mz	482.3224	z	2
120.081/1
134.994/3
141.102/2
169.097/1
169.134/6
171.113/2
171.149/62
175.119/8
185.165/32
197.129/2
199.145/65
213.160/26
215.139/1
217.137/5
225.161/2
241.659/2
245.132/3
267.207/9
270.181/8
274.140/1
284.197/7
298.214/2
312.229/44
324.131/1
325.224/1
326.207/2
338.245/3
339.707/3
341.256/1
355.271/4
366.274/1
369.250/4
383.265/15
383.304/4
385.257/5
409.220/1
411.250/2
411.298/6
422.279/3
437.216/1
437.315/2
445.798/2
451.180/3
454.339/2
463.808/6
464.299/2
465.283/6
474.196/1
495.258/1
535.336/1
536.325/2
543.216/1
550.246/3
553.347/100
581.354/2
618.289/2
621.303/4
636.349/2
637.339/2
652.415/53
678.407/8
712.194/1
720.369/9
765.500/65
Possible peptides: {"VVLVAPPLR": 0.99}
Elemental formula: C46H82N12O10
Monoisotopic mass: 962.6277 Da
Precursor mass error: +2.7 ppm
Bonds covered: 6 of 8
Protein: U6 snRNA-associated Sm-like protein LSm3 (LSM3, P62310)
Location: 92-100
Organism: Homo sapiens
Peak assignments: 175.12 = y(1) | 385.26 = y(3) | 241.66 = y(4) 2+ | 553.35 = y(5) | 652.42 = y(6) | 765.50 = y(7) | 199.15 = b(2) | 312.23 = b(3) | 411.30 = b(4) | 464.30 = y(4)-H2O | 465.28 = y(4)-NH3 | 536.33 = y(5)-NH3 | 171.15 = a(2) | 383.30 = a(4) | 141.10 = int(AP-CO) | 169.10 = int(AP) | 171.11 = int(VA) | 185.17 = int(VL-CO) | 213.16 = int(VL) | 284.20 = int(LVA) | 383.27 = int(VLVA)

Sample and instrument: The material is from Homo sapiens. Which fragmentation method? HCD.